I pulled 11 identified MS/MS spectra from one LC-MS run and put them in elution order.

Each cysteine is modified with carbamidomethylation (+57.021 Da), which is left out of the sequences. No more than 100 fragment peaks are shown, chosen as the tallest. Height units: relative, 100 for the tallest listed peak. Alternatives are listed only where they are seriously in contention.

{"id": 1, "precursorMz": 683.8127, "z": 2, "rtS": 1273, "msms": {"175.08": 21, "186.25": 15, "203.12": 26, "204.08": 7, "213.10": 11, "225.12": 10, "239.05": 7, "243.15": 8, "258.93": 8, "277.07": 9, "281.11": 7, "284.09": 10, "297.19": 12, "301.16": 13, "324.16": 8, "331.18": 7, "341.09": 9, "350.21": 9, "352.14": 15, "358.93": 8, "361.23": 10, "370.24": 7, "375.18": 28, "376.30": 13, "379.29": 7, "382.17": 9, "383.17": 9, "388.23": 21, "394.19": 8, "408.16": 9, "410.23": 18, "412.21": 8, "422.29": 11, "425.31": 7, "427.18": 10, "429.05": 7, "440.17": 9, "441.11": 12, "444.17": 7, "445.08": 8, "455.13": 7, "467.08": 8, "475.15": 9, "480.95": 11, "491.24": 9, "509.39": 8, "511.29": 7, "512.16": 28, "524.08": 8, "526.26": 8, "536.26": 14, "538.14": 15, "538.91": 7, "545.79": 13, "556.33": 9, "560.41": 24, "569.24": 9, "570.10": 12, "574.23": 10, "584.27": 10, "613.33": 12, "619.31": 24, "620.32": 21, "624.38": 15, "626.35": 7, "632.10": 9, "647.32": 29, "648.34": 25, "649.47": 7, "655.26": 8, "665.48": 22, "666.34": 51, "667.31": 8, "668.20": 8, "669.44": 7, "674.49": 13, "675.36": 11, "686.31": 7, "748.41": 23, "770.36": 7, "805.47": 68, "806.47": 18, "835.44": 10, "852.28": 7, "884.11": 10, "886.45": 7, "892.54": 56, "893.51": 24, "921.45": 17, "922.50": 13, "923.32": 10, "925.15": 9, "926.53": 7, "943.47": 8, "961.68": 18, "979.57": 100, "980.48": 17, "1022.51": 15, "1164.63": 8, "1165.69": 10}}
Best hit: SDGQSSGTSGQSLR (high, 99%)
Calculated monoisotopic mass: 1365.6120 Da
Annotated peaks: y5 at 560.41, y6 at 647.32, y7 at 748.41, y8 at 805.47, y9 at 892.54, y10 at 979.57, y12 at 1164.63, b2 at 203.12, b4 at 388.23, b5 at 475.15, b7 at 619.31, b3-NH3 at 243.15, b4-H2O at 370.24, a2 or y1 at 175.08, y3 or y7 2+ at 375.18, y8 13C at 806.47, y9 13C at 893.51, y10 13C at 980.48

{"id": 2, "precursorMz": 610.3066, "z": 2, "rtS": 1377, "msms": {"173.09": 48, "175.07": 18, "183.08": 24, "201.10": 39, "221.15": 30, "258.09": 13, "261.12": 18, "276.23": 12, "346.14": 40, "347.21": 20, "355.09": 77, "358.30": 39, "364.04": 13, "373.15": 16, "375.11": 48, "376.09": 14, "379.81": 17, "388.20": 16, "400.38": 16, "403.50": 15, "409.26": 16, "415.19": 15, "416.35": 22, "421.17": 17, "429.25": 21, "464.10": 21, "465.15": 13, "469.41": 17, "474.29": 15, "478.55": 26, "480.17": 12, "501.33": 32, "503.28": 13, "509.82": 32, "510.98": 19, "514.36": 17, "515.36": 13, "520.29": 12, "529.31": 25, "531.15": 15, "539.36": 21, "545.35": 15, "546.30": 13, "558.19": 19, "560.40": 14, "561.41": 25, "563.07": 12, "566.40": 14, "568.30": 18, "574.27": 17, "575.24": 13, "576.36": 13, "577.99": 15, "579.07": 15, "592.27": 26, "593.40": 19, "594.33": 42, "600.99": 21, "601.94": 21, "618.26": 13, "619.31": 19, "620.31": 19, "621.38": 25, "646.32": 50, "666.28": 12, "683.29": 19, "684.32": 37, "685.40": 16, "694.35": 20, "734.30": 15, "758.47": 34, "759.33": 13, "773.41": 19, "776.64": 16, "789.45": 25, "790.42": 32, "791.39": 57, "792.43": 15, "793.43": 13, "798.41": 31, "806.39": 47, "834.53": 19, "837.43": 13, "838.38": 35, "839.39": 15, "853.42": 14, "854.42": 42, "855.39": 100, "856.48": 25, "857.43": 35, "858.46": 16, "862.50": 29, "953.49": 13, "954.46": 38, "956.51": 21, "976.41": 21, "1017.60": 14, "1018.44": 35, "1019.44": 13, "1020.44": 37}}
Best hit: RQEDVYAPGGK (fairly high, 90%)
Calculated monoisotopic mass: 1218.5993 Da
Annotated peaks: y3 at 261.12, y4 at 358.30, y5 at 429.25, y6 at 592.27, y7 2+ at 346.14, y8 at 806.39, b4 at 529.31, b6 at 791.39, b7 at 862.50, b6-H2O at 773.41, b6 13C at 792.43

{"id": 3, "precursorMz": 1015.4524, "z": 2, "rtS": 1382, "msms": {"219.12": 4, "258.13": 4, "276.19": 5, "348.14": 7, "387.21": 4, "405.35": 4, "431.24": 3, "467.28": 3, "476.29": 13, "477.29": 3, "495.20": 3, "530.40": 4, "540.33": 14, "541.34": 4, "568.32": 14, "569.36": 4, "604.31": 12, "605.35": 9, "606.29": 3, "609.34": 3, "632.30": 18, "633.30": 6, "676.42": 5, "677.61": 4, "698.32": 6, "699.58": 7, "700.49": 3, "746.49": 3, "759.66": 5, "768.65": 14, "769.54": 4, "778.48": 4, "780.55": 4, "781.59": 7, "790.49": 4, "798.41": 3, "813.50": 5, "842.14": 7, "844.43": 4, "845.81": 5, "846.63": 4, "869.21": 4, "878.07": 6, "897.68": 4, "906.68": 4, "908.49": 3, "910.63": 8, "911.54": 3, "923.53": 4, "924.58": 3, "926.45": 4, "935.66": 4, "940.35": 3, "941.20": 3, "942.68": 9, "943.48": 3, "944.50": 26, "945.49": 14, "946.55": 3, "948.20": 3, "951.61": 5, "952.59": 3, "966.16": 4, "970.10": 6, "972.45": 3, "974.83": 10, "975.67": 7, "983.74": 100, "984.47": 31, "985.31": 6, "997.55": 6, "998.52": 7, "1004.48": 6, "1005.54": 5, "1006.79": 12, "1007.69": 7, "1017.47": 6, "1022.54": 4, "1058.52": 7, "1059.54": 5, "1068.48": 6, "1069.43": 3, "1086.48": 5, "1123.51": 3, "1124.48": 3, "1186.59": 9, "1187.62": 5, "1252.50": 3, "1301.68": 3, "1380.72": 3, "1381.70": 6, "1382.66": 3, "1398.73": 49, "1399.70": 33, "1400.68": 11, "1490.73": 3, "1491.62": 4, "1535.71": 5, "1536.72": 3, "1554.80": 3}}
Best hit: AM[Oxidation]EFHPDKNPGNAEAEEK (high, 99%)
Calculated monoisotopic mass: 2028.8847 Da
Annotated peaks: y2 at 276.19, y3 at 405.35, y4 at 476.29, y5 at 605.35, y6 at 676.42, y7 at 790.49, y9 at 944.50, y11 at 1186.59, y12 at 1301.68, y13 at 1398.73, y14 at 1535.71, y14 2+ at 768.65, b2 at 219.12, b3 at 348.14, b4 at 495.20, b5 at 632.30, b7 at 844.43, b8 at 972.45, b9 at 1086.48, b14 at 1554.80, b17 2+ at 942.68, y3-H2O at 387.21, y9-H2O at 926.45, y13-H2O at 1380.72, y13-NH3 at 1381.70, b9-H2O at 1068.48, a4 at 467.28, a5 at 604.31, precursor-H2O 2+ at 1006.79, y5 13C at 606.29, b5 13C at 633.30, y9 13C at 945.49, y11 13C at 1187.62, y13-NH3 13C at 1382.66, y13 13C at 1399.70

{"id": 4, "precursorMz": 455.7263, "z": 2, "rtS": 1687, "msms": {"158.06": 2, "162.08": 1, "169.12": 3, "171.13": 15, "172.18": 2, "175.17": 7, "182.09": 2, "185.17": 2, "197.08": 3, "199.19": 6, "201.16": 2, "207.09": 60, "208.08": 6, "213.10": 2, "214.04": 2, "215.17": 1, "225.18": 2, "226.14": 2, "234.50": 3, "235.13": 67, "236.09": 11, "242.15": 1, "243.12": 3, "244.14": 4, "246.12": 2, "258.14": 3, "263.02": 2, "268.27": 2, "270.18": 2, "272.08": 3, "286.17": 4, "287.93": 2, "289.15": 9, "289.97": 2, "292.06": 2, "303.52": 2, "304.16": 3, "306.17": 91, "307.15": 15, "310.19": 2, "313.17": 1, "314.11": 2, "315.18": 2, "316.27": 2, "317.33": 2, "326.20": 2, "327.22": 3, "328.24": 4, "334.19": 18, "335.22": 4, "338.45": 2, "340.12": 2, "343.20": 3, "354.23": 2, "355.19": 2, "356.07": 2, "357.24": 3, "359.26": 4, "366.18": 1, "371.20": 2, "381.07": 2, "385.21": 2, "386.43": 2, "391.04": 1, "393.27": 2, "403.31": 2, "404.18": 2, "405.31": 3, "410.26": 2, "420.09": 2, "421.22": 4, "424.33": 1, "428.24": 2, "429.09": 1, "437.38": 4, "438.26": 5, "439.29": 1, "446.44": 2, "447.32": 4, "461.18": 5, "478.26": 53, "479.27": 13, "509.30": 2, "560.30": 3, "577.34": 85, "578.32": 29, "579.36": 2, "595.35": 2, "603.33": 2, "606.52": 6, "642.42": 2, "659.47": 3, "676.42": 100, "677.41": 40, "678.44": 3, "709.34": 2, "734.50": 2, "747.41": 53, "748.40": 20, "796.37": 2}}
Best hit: YAVVGDMR (high, 99%)
Calculated monoisotopic mass: 909.4378 Da
Annotated peaks: y1 at 175.17, y3 at 421.22, y4 at 478.26, y5 at 577.34, y6 at 676.42, y7 at 747.41, b2 at 235.13, b3 at 334.19, y4-NH3 at 461.18, y5-NH3 at 560.30, a2 at 207.09, a4 at 405.31, y2-NH3 or y5 2+ at 289.15, y2 or a3 at 306.17, y4 13C at 479.27, y5 13C at 578.32, y6 13C at 677.41, y7 13C at 748.40

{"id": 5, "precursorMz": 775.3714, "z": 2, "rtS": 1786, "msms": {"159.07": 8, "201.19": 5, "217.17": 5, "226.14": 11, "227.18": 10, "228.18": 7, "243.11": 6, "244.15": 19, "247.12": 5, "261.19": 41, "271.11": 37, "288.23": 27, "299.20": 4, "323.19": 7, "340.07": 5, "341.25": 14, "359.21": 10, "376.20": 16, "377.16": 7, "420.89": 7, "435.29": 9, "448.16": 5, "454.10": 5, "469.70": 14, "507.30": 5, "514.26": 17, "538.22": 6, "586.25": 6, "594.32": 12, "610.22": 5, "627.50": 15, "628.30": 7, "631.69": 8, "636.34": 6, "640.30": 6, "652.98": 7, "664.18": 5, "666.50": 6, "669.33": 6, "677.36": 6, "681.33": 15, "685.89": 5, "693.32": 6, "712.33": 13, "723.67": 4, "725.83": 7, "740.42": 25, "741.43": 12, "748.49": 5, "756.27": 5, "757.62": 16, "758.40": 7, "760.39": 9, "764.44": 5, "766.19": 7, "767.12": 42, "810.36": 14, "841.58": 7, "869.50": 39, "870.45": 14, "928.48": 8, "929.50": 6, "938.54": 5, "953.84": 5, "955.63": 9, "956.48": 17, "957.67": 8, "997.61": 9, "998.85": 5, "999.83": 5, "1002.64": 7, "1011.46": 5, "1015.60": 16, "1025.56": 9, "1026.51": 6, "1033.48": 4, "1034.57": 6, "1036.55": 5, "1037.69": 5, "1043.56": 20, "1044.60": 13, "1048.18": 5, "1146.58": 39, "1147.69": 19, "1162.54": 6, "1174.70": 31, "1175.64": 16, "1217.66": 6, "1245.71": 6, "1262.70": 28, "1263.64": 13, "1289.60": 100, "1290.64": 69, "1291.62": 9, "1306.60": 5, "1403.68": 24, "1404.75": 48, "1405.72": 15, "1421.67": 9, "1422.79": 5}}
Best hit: MRPELLESSMDNK (high, 99%)
Calculated monoisotopic mass: 1548.7276 Da
Annotated peaks: y2 at 261.19, y3 at 376.20, y4 at 507.30, y5 at 594.32, y6 at 681.33, y6 2+ at 341.25, y7 at 810.36, y9 at 1036.55, y11 at 1262.70, b2 at 288.23, b4 at 514.26, b5 at 627.50, b6 at 740.42, b7 at 869.50, b7 2+ at 435.29, b8 at 956.48, b9 at 1043.56, b10 at 1174.70, b11 at 1289.60, b12 at 1403.68, y2-H2O at 243.11, y2-NH3 at 244.15, y3-NH3 at 359.21, b2-NH3 at 271.11, b8-H2O at 938.54, b9-H2O at 1025.56, a9 at 1015.60, a10 at 1146.58, b6 13C at 741.43, b7 13C at 870.45, b8 13C at 957.67, b9 13C at 1044.60, b10 13C at 1175.64, y11 13C at 1263.64, b11 13C at 1290.64

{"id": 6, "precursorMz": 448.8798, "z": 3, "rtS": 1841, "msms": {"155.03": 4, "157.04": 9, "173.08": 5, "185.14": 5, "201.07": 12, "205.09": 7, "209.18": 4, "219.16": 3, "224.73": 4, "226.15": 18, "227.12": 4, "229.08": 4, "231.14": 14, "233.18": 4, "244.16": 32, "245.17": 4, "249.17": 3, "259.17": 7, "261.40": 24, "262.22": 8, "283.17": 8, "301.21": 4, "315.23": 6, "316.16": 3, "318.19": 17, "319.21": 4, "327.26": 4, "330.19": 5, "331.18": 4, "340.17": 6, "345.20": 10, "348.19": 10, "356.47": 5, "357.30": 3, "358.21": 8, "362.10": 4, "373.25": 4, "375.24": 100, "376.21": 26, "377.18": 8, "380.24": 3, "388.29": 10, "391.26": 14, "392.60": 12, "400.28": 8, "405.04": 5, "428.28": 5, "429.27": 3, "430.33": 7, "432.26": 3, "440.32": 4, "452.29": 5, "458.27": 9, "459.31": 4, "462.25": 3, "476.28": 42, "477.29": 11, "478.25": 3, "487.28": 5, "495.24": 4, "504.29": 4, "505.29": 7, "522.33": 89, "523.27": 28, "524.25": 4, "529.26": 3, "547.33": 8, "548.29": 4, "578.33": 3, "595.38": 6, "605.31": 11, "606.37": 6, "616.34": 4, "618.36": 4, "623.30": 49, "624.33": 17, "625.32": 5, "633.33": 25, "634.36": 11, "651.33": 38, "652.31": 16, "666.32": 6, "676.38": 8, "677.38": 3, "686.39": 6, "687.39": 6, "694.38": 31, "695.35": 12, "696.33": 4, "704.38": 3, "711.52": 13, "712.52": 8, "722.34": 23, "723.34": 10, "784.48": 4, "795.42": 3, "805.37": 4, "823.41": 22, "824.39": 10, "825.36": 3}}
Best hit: KDTMFAEFGGNK (high, 99%)
Calculated monoisotopic mass: 1343.6180 Da
Annotated peaks: y3 at 318.19, y4 at 375.24, y5 at 522.33, y6 at 651.33, y7 at 722.34, b2 at 244.16, b3 at 345.20, b4 at 476.28, b5 at 623.30, b6 at 694.38, b7 at 823.41, y4-NH3 at 358.21, y6-H2O at 633.33, b2-H2O at 226.15, b4-H2O at 458.27, b5-H2O at 605.31, b6-H2O at 676.38, y4 13C at 376.21, b4 13C at 477.29, y5 13C at 523.27, b5 13C at 624.33, y6-H2O 13C at 634.36, y6 13C at 652.31, b6 13C at 695.35, y7 13C at 723.34, b7 13C at 824.39

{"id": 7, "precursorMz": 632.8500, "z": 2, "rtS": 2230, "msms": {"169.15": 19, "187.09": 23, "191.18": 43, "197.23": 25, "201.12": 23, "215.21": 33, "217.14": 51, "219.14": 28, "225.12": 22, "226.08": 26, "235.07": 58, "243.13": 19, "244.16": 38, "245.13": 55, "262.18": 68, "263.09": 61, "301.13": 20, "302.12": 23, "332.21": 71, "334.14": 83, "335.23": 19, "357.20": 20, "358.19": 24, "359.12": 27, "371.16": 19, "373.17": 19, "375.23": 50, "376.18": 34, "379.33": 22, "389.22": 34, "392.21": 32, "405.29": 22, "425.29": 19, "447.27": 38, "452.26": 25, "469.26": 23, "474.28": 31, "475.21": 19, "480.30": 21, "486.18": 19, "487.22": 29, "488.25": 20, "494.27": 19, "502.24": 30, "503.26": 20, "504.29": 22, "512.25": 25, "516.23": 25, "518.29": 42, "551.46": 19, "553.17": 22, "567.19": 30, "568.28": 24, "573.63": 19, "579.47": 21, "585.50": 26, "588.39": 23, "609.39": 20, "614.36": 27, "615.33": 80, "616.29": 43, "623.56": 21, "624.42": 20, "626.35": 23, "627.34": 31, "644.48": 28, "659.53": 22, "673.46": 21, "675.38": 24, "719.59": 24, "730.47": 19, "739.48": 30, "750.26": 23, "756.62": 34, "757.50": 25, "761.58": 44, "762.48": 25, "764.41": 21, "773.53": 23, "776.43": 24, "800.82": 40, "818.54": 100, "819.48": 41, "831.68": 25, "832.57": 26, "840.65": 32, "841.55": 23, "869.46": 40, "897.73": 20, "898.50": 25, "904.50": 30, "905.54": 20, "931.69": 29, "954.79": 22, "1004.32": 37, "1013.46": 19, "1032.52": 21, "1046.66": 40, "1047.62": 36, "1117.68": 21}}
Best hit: FADLGPIAYAVK (high, 99%)
Calculated monoisotopic mass: 1263.6863 Da
Annotated peaks: y4 at 480.30, y5 at 551.46, y7 at 761.58, y8 at 818.54, y9 at 931.69, y10 at 1046.66, y11 at 1117.68, b2 at 219.14, b3 at 334.14, b4 at 447.27, b5 at 504.29, b2-H2O at 201.12, a2 at 191.18, y7 13C at 762.48, y8 13C at 819.48

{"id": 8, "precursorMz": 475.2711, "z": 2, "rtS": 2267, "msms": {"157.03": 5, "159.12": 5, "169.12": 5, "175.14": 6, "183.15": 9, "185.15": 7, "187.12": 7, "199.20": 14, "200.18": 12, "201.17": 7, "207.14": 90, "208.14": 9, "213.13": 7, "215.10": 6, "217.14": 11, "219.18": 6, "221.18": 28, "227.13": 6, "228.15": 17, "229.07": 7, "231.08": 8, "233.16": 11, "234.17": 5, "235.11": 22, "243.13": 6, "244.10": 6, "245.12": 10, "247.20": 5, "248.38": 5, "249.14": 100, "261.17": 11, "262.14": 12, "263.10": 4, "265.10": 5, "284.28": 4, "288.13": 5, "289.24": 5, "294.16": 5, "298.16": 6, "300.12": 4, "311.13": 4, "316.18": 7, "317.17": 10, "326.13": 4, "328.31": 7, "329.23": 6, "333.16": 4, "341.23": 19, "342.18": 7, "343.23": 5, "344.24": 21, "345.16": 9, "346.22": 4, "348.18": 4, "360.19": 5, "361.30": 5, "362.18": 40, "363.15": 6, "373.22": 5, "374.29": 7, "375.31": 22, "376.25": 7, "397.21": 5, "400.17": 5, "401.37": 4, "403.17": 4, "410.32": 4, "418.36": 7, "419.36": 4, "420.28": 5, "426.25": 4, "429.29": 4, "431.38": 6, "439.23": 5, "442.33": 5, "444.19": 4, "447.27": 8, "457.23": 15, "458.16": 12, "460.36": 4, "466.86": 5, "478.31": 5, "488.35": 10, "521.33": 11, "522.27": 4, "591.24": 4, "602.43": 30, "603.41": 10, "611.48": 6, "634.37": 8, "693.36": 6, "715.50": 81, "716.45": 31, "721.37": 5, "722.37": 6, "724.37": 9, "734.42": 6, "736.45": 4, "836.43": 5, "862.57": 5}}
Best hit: SFLNILDK (high, 98%)
Calculated monoisotopic mass: 948.5280 Da
Annotated peaks: y2 at 262.14, y3 at 375.31, y4 at 488.35, y5 at 602.43, y6 at 715.50, y7 at 862.57, b2 at 235.11, b3 at 348.18, y2-NH3 at 245.12, b2-H2O at 217.14, a2 at 207.14, y3 13C at 376.25, y5 13C at 603.41, y6 13C at 716.45

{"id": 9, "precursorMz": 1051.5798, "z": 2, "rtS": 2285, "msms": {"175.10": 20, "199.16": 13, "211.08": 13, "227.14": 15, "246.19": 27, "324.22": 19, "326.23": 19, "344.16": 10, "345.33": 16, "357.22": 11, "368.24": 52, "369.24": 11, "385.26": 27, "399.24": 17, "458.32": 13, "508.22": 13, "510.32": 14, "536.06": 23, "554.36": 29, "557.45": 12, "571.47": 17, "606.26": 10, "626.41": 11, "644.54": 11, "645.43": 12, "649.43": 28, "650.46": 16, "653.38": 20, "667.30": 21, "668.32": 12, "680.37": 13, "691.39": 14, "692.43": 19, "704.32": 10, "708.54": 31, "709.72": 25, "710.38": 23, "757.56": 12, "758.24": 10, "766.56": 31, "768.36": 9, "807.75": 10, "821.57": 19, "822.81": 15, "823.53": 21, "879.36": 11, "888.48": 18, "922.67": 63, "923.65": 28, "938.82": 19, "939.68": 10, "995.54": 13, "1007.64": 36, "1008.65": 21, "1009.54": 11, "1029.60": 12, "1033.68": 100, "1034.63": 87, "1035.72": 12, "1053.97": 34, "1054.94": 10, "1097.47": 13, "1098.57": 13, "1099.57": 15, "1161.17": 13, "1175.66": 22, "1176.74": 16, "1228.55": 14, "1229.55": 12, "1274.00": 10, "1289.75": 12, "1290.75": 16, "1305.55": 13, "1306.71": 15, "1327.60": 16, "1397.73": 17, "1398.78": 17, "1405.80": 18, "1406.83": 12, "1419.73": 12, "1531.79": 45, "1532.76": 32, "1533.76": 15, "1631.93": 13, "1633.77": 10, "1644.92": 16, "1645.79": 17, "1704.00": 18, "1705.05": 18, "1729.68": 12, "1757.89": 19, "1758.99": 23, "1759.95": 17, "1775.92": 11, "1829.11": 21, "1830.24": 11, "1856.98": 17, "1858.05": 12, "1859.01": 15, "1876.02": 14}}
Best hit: LITAANLDDFREGDILVVK (high, 99%)
Calculated monoisotopic mass: 2101.1419 Da
Annotated peaks: y2 at 246.19, y3 at 345.33, y4 at 458.32, y5 at 571.47, y10 at 1175.66, y11 at 1290.75, y12 at 1405.80, y15 at 1704.00, y17 at 1876.02, b2 at 227.14, b4 at 399.24, b14 at 1531.79, b14 2+ at 766.56, b15 at 1644.92, b16 at 1757.89, b17 at 1856.98, y5-NH3 at 554.36, y17-NH3 at 1859.01, b7-NH3 at 680.37, a2 at 199.16, y10 13C at 1176.74, y12 13C at 1406.83, b14 13C at 1532.76, b15 13C at 1645.79, y15 13C at 1705.05, b16 13C at 1758.99, b17 13C at 1858.05

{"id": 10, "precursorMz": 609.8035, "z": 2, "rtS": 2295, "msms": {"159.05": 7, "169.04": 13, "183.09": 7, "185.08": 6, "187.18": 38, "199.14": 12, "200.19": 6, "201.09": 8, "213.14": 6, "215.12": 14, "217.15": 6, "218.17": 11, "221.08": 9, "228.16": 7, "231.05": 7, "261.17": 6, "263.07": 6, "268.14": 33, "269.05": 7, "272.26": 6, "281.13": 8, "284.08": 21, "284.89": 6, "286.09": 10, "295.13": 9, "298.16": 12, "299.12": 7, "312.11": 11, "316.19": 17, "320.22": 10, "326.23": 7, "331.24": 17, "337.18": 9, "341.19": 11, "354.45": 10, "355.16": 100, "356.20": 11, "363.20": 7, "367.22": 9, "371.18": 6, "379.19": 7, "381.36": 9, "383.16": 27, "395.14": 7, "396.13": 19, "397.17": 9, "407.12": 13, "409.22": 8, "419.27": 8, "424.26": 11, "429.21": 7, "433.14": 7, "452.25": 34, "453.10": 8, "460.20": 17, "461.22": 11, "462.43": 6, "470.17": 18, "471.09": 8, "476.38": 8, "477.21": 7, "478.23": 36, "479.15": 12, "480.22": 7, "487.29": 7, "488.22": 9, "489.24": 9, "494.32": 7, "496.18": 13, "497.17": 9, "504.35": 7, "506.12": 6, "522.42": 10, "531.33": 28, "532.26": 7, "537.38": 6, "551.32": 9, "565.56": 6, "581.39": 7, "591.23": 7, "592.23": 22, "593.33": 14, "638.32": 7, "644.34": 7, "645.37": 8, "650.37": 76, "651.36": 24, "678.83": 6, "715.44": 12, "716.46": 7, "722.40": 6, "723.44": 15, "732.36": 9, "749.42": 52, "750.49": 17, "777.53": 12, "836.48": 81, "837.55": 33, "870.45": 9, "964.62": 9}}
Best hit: [Gln->pyro-Glu]-QGDVSVGDFLAK (high, 99%)
Calculated monoisotopic mass: 1217.5928 Da
Annotated peaks: y2 at 218.17, y3 at 331.24, y4 at 478.23, y5 at 593.33, y6 at 650.37, y7 at 749.42, y8 at 836.48, b2 at 169.04, b3 at 284.08, b4 at 383.16, b5 at 470.17, y2-NH3 at 201.09, y7-NH3 at 732.36, b5-H2O at 452.25, b6-H2O at 551.32, b9-H2O at 870.45, a4 at 355.16, b5 13C at 471.09, y4 13C at 479.15, y6 13C at 651.36, y7 13C at 750.49, y8 13C at 837.55

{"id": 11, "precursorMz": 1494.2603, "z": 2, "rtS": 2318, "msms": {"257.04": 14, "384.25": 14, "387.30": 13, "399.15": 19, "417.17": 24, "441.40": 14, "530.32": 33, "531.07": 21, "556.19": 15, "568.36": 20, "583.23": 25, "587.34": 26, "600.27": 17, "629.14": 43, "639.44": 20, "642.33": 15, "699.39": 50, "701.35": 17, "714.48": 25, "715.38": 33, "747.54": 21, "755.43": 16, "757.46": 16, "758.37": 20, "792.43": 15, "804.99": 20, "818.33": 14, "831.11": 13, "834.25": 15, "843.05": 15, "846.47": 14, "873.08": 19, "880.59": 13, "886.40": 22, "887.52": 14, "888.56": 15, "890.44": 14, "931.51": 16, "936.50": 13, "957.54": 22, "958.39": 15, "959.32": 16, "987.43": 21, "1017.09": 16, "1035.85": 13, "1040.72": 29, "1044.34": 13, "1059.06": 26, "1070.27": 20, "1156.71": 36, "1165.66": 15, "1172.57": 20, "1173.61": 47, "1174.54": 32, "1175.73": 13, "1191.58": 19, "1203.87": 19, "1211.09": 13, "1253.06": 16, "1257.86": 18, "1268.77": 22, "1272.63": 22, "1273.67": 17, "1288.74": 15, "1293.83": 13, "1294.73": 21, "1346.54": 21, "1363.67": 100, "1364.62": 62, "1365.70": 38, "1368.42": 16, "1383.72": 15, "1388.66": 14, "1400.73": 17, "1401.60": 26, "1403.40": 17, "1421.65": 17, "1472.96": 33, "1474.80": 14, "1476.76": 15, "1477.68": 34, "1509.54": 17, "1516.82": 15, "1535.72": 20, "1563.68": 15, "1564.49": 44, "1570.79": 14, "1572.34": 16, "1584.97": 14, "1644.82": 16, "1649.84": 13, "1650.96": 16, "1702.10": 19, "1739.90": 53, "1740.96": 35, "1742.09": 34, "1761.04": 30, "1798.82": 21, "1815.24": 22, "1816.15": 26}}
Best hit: AVLDSNVMTNQNTQAQVDTATAAILAAQK (high, 99%)
Calculated monoisotopic mass: 2986.5030 Da
Annotated peaks: y4 at 417.17, y5 at 530.32, y7 at 714.48, y9 at 886.40, y10 at 957.54, y13 at 1272.63, y14 at 1400.73, b4 at 399.15, b6 at 600.27, b7 at 699.39, b9 at 931.51, b13 at 1388.66, b14 at 1516.82, y14-NH3 at 1383.72, b6-NH3 at 583.23, b15-NH3 at 1570.79, b11 or y12 at 1173.61, y9 13C at 887.52, y10 13C at 958.39, y13 13C at 1273.67

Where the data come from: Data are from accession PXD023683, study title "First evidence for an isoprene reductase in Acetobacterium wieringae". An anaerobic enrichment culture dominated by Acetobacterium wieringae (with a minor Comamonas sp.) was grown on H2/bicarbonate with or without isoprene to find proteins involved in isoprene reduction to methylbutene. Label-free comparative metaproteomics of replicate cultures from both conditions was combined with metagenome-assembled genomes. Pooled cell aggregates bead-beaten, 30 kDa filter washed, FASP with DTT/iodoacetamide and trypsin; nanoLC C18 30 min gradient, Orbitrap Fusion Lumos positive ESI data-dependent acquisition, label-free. The sample: organism: enrichment culture (Acetobacterium wieringae and Comamonas sp.); material: cells; medium: H2/bicarbonate minimal medium; treatment: isoprene; time: 10 days. The peptides result from digestion with trypsin. The peptide ions were fragmented by HCD; the mass spectrometer was Orbitrap Fusion Lumos. Low-resolution MS/MS; allow 0.5 m/z on fragment masses.